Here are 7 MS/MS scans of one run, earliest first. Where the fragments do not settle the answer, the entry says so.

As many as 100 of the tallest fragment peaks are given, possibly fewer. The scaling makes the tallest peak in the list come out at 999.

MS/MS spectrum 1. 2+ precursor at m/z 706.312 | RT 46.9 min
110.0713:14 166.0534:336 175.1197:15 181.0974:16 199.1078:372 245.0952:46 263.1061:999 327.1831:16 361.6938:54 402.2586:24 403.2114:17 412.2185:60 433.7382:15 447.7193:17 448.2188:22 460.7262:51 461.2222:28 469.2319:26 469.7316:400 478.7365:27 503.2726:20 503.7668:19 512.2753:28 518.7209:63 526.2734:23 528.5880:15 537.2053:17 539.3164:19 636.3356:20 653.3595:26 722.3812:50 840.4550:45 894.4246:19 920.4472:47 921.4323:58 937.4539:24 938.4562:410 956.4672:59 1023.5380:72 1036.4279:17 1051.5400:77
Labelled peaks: 166.0534 [y1 +M(ox)], 263.1061 [y2 +P], 402.2586 [b2 +(itraq4)-TR], 539.3164 [b3 +H], 653.3595 [b4 +N], 1036.4279 [b7 +S(ph)TD], 518.7209 [b7(2+)], 199.1078 [y2-CH4SO], 245.0952 [y2-H2O], 636.3356 [b4-NH3], 722.3812 [b5-H3PO4], 361.6938 [b5-H3PO4(2+)], 412.2185 [b6-H3PO4(2+)], 938.4562 [b7-H3PO4], 469.7316 [b7-H3PO4(2+)], 1051.5400 [b8-H3PO4], 526.2734 [b8-H3PO4(2+)], 110.0713 [imm. H]
Peptide: (itraq4)-TRHNS(ph)TDLPM(ox) [0.95]
Mods: an iTRAQ 4-plex tag on the N-terminus, phosphorylation on S5 and oxidation on M10; Theoretical neutral mass: 1410.6085 Da; Intensity explained: 82%; Species: Mus musculus

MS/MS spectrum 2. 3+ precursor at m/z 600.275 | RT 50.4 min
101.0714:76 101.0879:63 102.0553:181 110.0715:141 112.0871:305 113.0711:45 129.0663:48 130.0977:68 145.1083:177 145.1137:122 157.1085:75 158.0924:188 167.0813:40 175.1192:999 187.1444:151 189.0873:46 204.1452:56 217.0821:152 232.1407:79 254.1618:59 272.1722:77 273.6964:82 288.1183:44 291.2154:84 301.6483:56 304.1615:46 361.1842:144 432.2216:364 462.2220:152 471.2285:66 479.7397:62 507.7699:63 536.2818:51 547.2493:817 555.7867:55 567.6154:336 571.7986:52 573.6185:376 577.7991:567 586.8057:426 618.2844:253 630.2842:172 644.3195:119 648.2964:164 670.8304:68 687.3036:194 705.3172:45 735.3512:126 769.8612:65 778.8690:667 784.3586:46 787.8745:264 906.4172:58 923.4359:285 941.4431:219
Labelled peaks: 175.1192 [y1 +R], 304.1615 [y2 +E], 618.2844 [y5 +GEQ], 705.3172 [y6 +S], 479.7397 [y8(2+) +PR], 536.2818 [y9(2+) +L], 232.1407 [b1 +(itraq4)-S], 361.1842 [b2 +E], 432.2216 [b3 +A], 547.2493 [b4 +D], 157.1085 [y1-H2O], 158.0924 [y1-NH3], 687.3036 [y6-H2O], 941.4431 [y8-NH3], 471.2285 [y8-NH3(2+)], 577.7991 [y10-H3PO4(2+)], 670.8304 [y12-H3PO4(2+)], 735.3512 [y13-H3PO4(2+)], 630.2842 [b5-H3PO4], 204.1452 [a1], 567.6154 [precursor-H3PO4(3+)], 254.1618 [internal PR], 101.0714 [imm. Q], 102.0553 [imm. E], 112.0871 [imm. R-NH3], 145.1083 [intact tag]
Peptide: (itraq4)-SEADT(ph)LPRSGEQER [0.85]; or (itraq4)-SEADTLPRS(ph)GEQER [0.15]
Mods: an iTRAQ 4-plex tag on the N-terminus and phosphorylation on T5; Theoretical neutral mass: 1797.8016 Da; Intensity explained: 59%; Species: Mus musculus

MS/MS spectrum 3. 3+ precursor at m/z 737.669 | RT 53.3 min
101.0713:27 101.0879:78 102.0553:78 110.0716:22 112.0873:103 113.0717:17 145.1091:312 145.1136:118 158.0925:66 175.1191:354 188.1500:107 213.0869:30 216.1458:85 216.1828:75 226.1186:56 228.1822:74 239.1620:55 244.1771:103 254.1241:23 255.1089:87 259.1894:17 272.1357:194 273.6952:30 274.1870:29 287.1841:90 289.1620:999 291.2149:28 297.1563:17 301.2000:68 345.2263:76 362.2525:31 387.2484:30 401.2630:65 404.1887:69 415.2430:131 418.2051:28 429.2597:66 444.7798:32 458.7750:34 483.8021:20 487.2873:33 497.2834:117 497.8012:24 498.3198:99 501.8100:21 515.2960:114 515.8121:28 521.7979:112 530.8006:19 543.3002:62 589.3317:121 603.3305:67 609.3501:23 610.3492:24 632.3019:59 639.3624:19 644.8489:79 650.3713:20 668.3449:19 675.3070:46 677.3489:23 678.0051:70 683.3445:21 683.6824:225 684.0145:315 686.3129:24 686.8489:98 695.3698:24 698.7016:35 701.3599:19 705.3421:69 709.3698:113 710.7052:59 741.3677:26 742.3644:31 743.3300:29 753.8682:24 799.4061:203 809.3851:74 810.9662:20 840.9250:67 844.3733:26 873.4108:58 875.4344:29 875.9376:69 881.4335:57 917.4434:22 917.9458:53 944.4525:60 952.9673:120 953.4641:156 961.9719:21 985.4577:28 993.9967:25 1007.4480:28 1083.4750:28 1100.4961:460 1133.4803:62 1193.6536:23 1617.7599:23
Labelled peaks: 175.1191 [y1 +R], 289.1620 [y2 +N], 404.1887 [y3 +D], 632.3019 [y5 +VE], 216.1458 [b1 +(itraq4)-A], 287.1841 [b2 +A], 415.2430 [b3 +Q], 543.3002 [b4 +Q], 458.7750 [b6(2+) +TK(itraq4)], 487.2873 [b7(2+) +G], 158.0925 [y1-NH3], 272.1357 [y2-NH3], 743.3300 [y6-H2O], 1007.4480 [y8-CH4SO], 521.7979 [b8-H3PO4(2+)], 603.3305 [b9-H3PO4(2+)], 741.3677 [b11-H3PO4(2+)], 188.1500 [a1], 259.1894 [a2], 387.2484 [a3], 101.0713 [imm. Q], 102.0553 [imm. E], 112.0873 [imm. R-NH3], 145.1091 [intact tag]
Peptide: (itraq4)-AAQQTK(itraq4)GS(ph)YM(ox)EVEDNR [0.98]
Mods: an iTRAQ 4-plex tag on the N-terminus, an iTRAQ 4-plex tag on K6, phosphorylation on S8 and oxidation on M10; Theoretical neutral mass: 2209.9918 Da; Intensity explained: 39%; Species: Mus musculus

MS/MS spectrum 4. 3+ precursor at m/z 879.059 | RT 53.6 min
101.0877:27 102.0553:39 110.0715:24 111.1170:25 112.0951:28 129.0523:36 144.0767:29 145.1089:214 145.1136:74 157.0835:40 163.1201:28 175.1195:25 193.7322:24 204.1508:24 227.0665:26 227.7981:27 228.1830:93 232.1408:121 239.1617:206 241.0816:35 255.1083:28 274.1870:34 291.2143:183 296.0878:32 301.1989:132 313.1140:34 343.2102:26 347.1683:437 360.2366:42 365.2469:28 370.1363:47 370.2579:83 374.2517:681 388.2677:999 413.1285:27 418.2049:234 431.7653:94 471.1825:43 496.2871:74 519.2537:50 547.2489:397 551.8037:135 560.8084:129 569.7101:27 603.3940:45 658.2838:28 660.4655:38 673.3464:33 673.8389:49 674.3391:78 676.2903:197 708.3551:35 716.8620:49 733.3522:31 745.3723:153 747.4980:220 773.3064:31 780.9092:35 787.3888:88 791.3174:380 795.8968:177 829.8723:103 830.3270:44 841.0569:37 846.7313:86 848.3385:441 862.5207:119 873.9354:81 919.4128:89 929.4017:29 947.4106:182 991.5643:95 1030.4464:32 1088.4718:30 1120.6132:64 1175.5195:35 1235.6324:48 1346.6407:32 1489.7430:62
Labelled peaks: 291.2143 [y1 +K(itraq4)], 388.2677 [y2 +P], 660.4655 [y3 +K(itraq4)], 747.4980 [y4 +S], 374.2517 [y4(2+)], 862.5207 [y5 +D], 431.7653 [y5(2+)], 991.5643 [y6 +E], 496.2871 [y6(2+)], 1120.6132 [y7 +E], 560.8084 [y7(2+)], 1235.6324 [y8 +D], 232.1408 [b1 +(itraq4)-S], 347.1683 [b2 +D], 418.2049 [b3 +A], 547.2489 [b4 +E], 676.2903 [b5 +E], 791.3174 [b6 +D], 848.3385 [b7 +G], 947.4106 [b8 +V], 274.1870 [y1-NH3], 370.2579 [y2-H2O], 365.2469 [y4-H2O(2+)], 551.8037 [y7-H2O(2+)], 673.3464 [y9-H2O(2+)], 673.8389 [y9-NH3(2+)], 716.8620 [y10-H3PO4(2+)], 1489.7430 [y11-H3PO4], 745.3723 [y11-H3PO4(2+)], 795.8968 [y12-H3PO4(2+)], 873.9354 [y14-H3PO4(2+)], 658.2838 [b5-H2O], 773.3064 [b6-H2O], 830.3270 [b7-H2O], 929.4017 [b8-H2O], 1030.4464 [b9-H2O], 519.2537 [a4], 919.4128 [a8], 360.2366 [internal SK(itraq4)], 102.0553 [imm. E], 145.1089 [intact tag], 674.3391 [y9-NH3(2+) isotope]
Peptide: (itraq4)-SDAEEDGVTGS(ph)QDEEDSK(itraq4)PK(itraq4) [0.99]
Mods: an iTRAQ 4-plex tag on the N-terminus, phosphorylation on S11, an iTRAQ 4-plex tag on K18 and an iTRAQ 4-plex tag on K20; Theoretical neutral mass: 2634.1547 Da; Intensity explained: 80%; Species: Mus musculus

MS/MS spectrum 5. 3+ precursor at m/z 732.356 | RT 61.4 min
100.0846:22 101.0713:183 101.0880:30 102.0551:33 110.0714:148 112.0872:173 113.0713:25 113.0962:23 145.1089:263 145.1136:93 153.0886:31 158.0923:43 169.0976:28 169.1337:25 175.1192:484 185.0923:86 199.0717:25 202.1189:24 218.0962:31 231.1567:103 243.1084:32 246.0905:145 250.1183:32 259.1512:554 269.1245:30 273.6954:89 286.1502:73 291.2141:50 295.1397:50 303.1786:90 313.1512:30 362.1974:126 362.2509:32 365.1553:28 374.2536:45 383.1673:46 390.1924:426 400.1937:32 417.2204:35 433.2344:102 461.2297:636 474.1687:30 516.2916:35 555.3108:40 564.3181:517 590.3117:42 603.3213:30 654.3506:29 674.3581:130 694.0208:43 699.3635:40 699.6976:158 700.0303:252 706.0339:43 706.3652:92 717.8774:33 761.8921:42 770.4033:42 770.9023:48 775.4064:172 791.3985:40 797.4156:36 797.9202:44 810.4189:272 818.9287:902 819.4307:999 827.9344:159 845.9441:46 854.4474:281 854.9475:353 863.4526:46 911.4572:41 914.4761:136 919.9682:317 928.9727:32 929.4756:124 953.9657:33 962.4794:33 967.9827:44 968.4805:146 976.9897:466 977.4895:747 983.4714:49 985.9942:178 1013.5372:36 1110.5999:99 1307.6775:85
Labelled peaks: 175.1192 [y1 +R], 303.1786 [y2 +Q], 417.2204 [y3 +N], 516.2916 [y4 +V], 603.3213 [y5 +S], 674.3581 [y6 +A], 775.4064 [y7 +T], 564.3181 [y10(2+) +PVR], 259.1512 [b1 +(itraq4)-N], 390.1924 [b2 +M], 461.2297 [b3 +A], 158.0923 [y1-NH3], 286.1502 [y2-NH3], 400.1937 [y3-NH3], 914.4761 [y8-NH3], 1110.5999 [y10-NH3], 555.3108 [y10-H2O(2+)], 770.4033 [y14-H3PO4(2+)], 818.9287 [y15-H3PO4(2+)], 854.4474 [y16-H3PO4(2+)], 919.9682 [y17-H3PO4(2+)], 791.3985 [b14-H3PO4(2+)], 231.1567 [a1], 362.1974 [a2], 433.2344 [a3], 699.6976 [precursor-H3PO4(3+)], 169.0976 [internal AP], 185.0923 [internal PS], 243.1084 [internal NQ], 295.1397 [internal PSQ-H2O], 313.1512 [internal PSQ], 101.0713 [imm. Q], 112.0872 [imm. R-NH3], 145.1089 [intact tag], 700.0303 [precursor-H3PO4(3+) isotope], 770.9023 [y14-H3PO4(2+) isotope], 819.4307 [y15-H3PO4(2+) isotope], 854.9475 [y16-H3PO4(2+) isotope]
Peptide: (itraq4)-NMAPSQQS(ph)PVRTASVNQR [0.65]; or (itraq4)-NMAPS(ph)QQSPVRTASVNQR [0.30]
Species: Mus musculus

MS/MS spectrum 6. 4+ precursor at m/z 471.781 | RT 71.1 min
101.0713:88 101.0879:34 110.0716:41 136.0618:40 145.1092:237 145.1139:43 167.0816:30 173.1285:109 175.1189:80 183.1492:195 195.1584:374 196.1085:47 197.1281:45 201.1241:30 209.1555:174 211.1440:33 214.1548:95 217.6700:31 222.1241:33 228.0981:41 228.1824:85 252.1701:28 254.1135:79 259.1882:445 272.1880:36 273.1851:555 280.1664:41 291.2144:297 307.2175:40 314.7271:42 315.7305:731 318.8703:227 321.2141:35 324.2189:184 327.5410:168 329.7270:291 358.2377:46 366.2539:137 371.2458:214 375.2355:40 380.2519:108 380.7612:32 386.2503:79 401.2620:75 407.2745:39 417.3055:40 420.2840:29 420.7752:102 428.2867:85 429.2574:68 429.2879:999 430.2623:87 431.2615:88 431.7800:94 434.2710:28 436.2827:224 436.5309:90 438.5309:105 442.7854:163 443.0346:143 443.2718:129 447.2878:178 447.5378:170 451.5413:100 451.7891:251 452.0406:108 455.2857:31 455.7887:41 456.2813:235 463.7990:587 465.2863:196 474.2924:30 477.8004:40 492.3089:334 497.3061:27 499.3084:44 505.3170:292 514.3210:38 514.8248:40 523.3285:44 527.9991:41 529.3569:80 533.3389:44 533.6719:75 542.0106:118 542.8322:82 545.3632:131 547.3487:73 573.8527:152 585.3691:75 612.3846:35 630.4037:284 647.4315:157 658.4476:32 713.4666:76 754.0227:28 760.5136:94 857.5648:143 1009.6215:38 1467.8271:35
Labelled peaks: 291.2144 [y1 +K(itraq4)], 647.4315 [y4 +TVR], 324.2189 [y4(2+)], 760.5136 [y5 +I], 380.7612 [y5(2+)], 857.5648 [y6 +P], 429.2879 [y6(2+)], 417.3055 [b1 +(itraq4)-K(itraq4)], 209.1555 [b1(2+)], 545.3632 [b2 +Q], 273.1851 [b2(2+)], 658.4476 [b3 +I], 329.7270 [b3(2+)], 380.2519 [b4(2+) +T], 529.3569 [y3-NH3], 630.4037 [y4-NH3], 420.2840 [y6-H2O(2+)], 420.7752 [y6-NH3(2+)], 463.7990 [y7-H3PO4(2+)], 514.3210 [y8-H3PO4(2+)], 321.2141 [b3-NH3(2+)], 371.2458 [b4-H2O(2+)], 465.2863 [b6-H3PO4(2+)], 447.2878 [precursor-H3PO4(4+)], 101.0713 [imm. Q], 145.1092 [intact tag], 447.5378 [precursor-H3PO4(4+) isotope], 514.8248 [y8-H3PO4(2+) isotope]
Peptide: (itraq4)-K(itraq4)QITTS(ph)PITVRK(itraq4) [0.95]
Mods: an iTRAQ 4-plex tag on the N-terminus, an iTRAQ 4-plex tag on K1, phosphorylation on S6 and an iTRAQ 4-plex tag on K12; Theoretical neutral mass: 1883.0971 Da; Intensity explained: 43%; Species: Mus musculus

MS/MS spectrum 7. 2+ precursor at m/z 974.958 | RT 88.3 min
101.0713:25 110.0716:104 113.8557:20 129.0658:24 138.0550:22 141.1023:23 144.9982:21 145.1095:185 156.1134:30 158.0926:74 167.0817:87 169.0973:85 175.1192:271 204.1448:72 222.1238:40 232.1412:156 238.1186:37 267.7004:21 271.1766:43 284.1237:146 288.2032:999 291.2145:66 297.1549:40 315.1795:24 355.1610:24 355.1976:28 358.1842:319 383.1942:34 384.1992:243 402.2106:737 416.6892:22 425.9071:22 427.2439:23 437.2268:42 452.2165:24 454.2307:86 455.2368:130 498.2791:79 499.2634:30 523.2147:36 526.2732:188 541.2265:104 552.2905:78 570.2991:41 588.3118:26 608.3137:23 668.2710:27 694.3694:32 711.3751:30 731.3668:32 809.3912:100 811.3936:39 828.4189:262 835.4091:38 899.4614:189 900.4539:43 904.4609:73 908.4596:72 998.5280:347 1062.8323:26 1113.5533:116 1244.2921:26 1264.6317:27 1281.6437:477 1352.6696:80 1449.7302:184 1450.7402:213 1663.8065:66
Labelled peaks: 175.1192 [y1 +R], 288.2032 [y2 +L], 731.3668 [y6], 828.4189 [y7 +P], 899.4614 [y8 +A], 998.5280 [y9 +V], 1113.5533 [y10 +D], 1281.6437 [y12 +PA], 1352.6696 [y13 +A], 1449.7302 [y14 +P], 232.1412 [b1 +(itraq4)-S], 668.2710 [b5], 158.0926 [y1-NH3], 271.1766 [y2-NH3], 811.3936 [y7-NH3], 315.1795 [b2-H2O], 402.2106 [b3-H3PO4], 499.2634 [b4-H3PO4], 570.2991 [b5-H3PO4], 204.1448 [a1], 141.1023 [internal PA-CO], 169.0973 [internal PA], 284.1237 [internal PAD], 297.1549 [internal PAQ], 355.1610 [internal APAD], 383.1942 [internal PADV], 452.2165 [internal PAPAD], 454.2307 [internal PADVA], 541.2265 [internal PAQED], 101.0713 [imm. Q], 145.1095 [intact tag], 1450.7402 [y14 isotope]
Peptide: (itraq4)-STS(ph)PAPADVAPAQEDLR [0.98]
Mods: an iTRAQ 4-plex tag on the N-terminus and phosphorylation on S3; Theoretical neutral mass: 1947.9061 Da; Intensity explained: 70%; Species: Mus musculus

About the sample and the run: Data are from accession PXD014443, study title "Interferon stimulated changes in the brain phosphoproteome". The sample under study is from Mus musculus. Proteolysis: trypsin. Instrument = Q Exactive.